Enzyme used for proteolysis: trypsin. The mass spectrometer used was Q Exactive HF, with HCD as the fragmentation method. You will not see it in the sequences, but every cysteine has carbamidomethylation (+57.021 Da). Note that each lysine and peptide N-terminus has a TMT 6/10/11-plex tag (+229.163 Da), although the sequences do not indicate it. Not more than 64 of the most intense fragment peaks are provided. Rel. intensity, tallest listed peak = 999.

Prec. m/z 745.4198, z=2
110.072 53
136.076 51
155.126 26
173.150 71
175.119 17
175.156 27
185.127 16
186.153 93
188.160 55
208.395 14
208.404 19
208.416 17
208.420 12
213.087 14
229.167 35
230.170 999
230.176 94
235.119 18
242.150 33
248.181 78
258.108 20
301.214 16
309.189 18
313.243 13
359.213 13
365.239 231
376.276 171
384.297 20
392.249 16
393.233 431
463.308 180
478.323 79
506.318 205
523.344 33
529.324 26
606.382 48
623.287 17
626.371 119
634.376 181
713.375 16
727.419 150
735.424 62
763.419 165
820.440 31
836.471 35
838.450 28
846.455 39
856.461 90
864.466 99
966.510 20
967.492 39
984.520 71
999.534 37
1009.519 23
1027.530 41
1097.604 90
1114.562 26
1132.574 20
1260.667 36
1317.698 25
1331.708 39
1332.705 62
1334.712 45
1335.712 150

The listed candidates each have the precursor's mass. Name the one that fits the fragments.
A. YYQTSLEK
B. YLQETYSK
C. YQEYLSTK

The answer is B.

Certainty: very strong
Annotation:
376.276  y1+
463.308  y2+
626.371  y3+
727.419  y4+
856.461  y5+
984.520  y6+
1097.604  y7+
393.233  b1+
506.318  b2+
634.376  b3+
763.419  b4+
864.466  b5+
1027.530  b6+
1114.562  b7+
838.450  y5-H2O+
966.510  y6-H2O+
967.492  y6-NH3+
846.455  b5-H2O+
1009.519  b6-H2O+
365.239  a1+
478.323  a2+
606.382  a3+
735.424  a4+
836.471  a5+
999.534  a6+
242.150  int(LQ)
258.108  int(QE)
136.076  Y immonium
230.170  intact tag